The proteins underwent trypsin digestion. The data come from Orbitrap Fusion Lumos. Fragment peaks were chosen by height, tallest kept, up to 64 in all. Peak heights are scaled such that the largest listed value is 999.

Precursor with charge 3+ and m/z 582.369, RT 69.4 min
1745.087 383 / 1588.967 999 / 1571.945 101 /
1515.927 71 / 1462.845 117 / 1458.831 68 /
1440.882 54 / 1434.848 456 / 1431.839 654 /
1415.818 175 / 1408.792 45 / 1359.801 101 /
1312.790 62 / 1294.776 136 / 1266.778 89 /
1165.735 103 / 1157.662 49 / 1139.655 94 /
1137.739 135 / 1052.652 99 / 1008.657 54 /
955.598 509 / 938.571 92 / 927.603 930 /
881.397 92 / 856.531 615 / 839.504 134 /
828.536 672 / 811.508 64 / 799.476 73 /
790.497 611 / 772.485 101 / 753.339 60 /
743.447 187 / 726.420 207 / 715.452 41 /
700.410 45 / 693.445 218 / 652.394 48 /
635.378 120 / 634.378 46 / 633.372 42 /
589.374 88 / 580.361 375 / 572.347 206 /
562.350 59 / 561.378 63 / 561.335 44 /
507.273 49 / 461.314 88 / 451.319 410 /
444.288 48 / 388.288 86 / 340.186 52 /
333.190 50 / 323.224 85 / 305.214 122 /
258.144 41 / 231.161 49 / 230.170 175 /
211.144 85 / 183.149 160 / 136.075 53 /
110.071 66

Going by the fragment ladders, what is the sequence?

Converting the precursor at m/z 582.369 (3+) to neutral mass gives 1744.085 Da.

y ladder, read from the C-terminal end, beginning with water plus a proton (19.018):
y1 451.319: +432.301 = K(+304.21)
y2 580.361: +129.042 = E
y3 693.445: +113.084 = L/I
y4 790.497: +97.052 = P
Gap between the last y ion and the whole peptide (MH+): 954.60 = an unassigned stretch

b ladder from the N-terminus, baseline proton = 1.007:
b1 461.314: +460.307 = R with the terminal +304.21
b2 589.374: +128.060 = Q
b4 743.447: +154.073 = a gap (could be G + P, in either order)
b5 856.531: +113.084 = L/I
b6 955.598: +99.067 = V
b7 1052.652: +97.054 = P
b8 1165.735: +113.083 = L/I
b9 1294.776: +129.041 = E
Gap from the last b ion to MH+ - H2O: 432.31 = K(+304.21)

Sequence with mass gaps: (+304.21)-RQ<154.073>LVPLEK(+304.21). L is written for L/I.

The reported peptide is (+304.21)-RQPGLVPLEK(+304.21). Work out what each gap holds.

PG weighs 154.074, for the gap of 154.073.
Whole peptide: calculated 1744.086 Da, measured 1744.085.

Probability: 99%
Assigned peaks:
| m/z | ion |
|---|---|
| 231.16 | b1++ |
| 305.21 | whole tag |
| 340.19 | int PLE |
| 451.32 | y1 |
| 461.31 | b1 |
| 561.38 | a2 |
| 562.35 | y2-H2O |
| 572.35 | b2-NH3 |
| 580.36 | y2 |
| 589.37 | b2 |
| 634.38 | y9-NH3++ |
| 693.45 | y3 |
| 715.45 | a4 |
| 726.42 | b4-NH3 |
| 743.45 | b4 |
| 772.49 | y4-H2O |
| 790.50 | y4 |
| 828.54 | a5 |
| 839.50 | b5-NH3 |
| 856.53 | b5 |
| 927.60 | a6 |
| 938.57 | b6-NH3 |
| 955.60 | b6 |
| 1052.65 | b7 |
| 1137.74 | a8 |
| 1165.74 | b8 |
| 1266.78 | y9-H2O |
| 1294.78 | b9 |
| 1745.09 | parent |